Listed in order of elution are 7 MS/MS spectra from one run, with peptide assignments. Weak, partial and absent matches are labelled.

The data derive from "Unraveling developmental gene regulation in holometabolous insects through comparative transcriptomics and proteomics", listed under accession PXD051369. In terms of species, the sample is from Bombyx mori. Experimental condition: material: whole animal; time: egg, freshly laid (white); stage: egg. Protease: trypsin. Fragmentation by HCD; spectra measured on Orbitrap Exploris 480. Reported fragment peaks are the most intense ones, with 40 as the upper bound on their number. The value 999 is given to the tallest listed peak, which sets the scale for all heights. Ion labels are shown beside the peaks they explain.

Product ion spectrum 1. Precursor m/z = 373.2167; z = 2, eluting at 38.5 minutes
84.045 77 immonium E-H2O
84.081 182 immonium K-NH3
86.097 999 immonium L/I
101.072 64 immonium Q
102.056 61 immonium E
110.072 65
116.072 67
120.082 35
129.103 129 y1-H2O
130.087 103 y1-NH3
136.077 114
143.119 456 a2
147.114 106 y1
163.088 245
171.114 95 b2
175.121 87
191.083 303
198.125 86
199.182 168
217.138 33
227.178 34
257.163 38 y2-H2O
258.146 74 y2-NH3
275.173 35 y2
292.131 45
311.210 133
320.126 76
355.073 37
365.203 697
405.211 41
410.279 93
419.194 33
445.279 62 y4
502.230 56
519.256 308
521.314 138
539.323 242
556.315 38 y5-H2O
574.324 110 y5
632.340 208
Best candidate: GLEGLQK selected as M+1
Confidence in the match: 70%
Next best: something unlisted, probability 30%
Observed mass: 744.419 Da (M+1 peak)

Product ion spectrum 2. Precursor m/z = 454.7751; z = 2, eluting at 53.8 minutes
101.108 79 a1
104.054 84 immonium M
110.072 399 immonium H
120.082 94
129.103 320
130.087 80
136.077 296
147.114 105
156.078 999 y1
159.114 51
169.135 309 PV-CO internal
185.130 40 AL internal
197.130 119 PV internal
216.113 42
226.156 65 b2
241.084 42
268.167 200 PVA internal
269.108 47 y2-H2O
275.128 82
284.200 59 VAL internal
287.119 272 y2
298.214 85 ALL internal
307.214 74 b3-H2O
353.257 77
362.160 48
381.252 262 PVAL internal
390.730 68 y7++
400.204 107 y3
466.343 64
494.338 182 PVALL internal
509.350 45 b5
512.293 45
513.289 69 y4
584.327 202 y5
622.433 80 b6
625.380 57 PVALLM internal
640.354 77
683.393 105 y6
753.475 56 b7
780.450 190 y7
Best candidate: KPVALLMH
Confidence in the match: 99%
From protein: Egg-specific protein (693022, Q17219)
Observed mass: 907.536 Da

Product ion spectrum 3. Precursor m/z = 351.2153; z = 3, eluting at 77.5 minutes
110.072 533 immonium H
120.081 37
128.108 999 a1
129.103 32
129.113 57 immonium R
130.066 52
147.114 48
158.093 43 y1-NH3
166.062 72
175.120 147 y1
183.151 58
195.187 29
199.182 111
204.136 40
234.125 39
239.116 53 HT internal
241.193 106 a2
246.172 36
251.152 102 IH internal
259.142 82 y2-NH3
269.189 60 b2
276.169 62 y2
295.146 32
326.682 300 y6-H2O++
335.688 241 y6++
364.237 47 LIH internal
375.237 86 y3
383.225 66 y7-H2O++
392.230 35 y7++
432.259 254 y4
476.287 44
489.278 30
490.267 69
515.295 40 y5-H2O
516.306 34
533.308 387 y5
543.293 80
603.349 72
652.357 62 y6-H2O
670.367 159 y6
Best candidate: [+42.0106]-LLIHTGVTR
Confidence in the match: 85%
Next best: something unlisted, probability 15%
From protein: Rab GDP dissociation inhibitor (101738804, A0A8R2ANU0)
Observed mass: 1050.624 Da

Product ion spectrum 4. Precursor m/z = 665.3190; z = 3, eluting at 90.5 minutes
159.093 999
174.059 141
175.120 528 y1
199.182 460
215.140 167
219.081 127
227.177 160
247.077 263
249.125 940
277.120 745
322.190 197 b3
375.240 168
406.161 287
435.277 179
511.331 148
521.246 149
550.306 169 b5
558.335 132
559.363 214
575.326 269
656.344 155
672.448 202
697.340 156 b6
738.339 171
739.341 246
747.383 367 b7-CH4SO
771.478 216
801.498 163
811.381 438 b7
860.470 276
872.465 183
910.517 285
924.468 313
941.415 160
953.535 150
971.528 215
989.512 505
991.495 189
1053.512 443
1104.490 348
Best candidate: HAIDLM[+15.9949]NSNYSSRPSER selected as M+1
Confidence in the match: 55%
Next best: something unlisted, probability 45%
Observed mass: 1992.935 Da (M+1 peak)

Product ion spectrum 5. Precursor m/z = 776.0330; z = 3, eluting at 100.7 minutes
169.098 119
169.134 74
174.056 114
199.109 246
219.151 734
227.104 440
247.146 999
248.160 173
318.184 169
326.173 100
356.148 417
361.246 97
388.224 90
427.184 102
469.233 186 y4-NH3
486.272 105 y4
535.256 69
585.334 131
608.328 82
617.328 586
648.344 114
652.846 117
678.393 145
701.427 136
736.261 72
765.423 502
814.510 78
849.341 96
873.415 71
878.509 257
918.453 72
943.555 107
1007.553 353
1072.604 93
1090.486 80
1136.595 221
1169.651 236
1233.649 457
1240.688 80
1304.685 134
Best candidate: NGEFVGWEPSTVQFC[+57.0215]TPNQK selected as M+1
Confidence in the match: 50%
Next best: something unlisted, probability 50%
Observed mass: 2325.077 Da (M+1 peak)

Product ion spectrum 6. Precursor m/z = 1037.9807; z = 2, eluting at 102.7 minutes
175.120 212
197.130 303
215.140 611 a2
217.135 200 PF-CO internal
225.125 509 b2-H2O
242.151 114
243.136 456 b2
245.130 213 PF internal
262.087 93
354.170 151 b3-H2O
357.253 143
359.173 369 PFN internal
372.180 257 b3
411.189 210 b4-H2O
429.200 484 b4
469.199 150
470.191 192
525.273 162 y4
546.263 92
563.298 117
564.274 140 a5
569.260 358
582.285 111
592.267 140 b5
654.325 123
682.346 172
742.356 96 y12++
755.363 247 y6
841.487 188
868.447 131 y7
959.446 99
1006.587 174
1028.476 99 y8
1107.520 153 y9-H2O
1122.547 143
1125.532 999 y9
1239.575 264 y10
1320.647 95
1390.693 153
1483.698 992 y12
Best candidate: [+42.0106]-SLEGYPFNPC[+57.0215]LTESQYK
Confidence in the match: 85%
Next best: something unlisted, probability 15%
Observed mass: 2073.947 Da

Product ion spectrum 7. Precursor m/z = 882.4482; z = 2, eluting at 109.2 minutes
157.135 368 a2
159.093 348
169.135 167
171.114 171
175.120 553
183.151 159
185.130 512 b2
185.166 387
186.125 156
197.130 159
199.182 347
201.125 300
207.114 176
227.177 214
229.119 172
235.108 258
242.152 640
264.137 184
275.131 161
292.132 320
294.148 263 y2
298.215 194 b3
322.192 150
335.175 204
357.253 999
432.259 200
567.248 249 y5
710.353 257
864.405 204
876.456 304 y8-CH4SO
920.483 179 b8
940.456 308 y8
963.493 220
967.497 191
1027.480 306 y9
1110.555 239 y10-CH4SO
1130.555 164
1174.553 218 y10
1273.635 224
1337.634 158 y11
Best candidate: ALIQYFSPYLSADM[+15.9949]K selected as M+1
Confidence in the match: 99%
From protein: G protein pathway suppressor 1 (693104, Q2F5R2)
Observed mass: 1762.882 Da (M+1 peak)